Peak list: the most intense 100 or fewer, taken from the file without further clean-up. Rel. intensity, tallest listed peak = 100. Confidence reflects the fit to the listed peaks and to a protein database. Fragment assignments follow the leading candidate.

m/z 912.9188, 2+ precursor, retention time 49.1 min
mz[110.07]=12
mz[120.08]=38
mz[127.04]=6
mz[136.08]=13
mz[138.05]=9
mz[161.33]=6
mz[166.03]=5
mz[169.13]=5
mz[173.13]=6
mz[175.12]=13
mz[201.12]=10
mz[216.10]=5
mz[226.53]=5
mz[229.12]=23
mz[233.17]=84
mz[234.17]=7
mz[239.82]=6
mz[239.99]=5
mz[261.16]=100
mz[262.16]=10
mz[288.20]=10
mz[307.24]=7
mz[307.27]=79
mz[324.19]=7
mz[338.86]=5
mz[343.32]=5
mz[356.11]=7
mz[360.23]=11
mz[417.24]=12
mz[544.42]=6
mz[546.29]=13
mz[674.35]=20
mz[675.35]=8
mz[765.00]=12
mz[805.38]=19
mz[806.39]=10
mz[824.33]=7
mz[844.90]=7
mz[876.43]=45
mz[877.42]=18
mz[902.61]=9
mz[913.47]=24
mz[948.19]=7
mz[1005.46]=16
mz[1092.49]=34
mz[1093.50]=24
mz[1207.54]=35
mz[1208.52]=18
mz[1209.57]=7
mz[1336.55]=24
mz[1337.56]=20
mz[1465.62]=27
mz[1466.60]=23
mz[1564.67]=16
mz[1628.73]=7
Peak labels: y1 +R 175.12, y2 +L 288.20, y3 +E 417.24, y4 +E 546.29, y5 +Q 674.35, y6 +M 805.38, y7 +A 876.43, y8 +E 1005.46, y9 +S 1092.49, y10 +D 1207.54, y11 +E 1336.55, y12 +E 1465.62, y13 +V 1564.67, b2 +FL 261.16, b3 +V 360.23, a2 233.17, internal-VE-CO 201.12, internal-VE 229.12, imm F 120.08, a2 M+1 234.17, b2 M+1 262.16, y5 M+1 675.35, y6 M+1 806.39, y9 M+1 1093.50, y11 M+1 1337.56
Matches:
* FLVEEDSEAMQEELR (0.99)
PTMs: none
Molecular formula: C77H121N19O30S
Mass error: -0.9 ppm
Matched intensity: 65%
Bond coverage: 13 of 14
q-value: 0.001
From protein: Putative calmodulin (A0A0K8RNT9)
Protein positions: 120-134

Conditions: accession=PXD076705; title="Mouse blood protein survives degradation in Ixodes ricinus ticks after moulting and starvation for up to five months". The sample under study is from Ixodes ricinus. The study asks whether mouse blood proteins taken up by Ixodes ricinus larvae persist through moulting into nymphs and during later starvation, which is relevant to alpha-Gal sensitisation by ticks. Larvae were fed on mice and moulted into nymphs, and pooled nymphs were analysed at 0, 10 and 20 weeks of starvation. Unfed larvae served as the negative control. Conditions of this sample: material: whole tick protein extract (pooled ticks). Enzyme used for proteolysis: trypsin. Fragmentation by HCD; spectra measured on Q Exactive HF.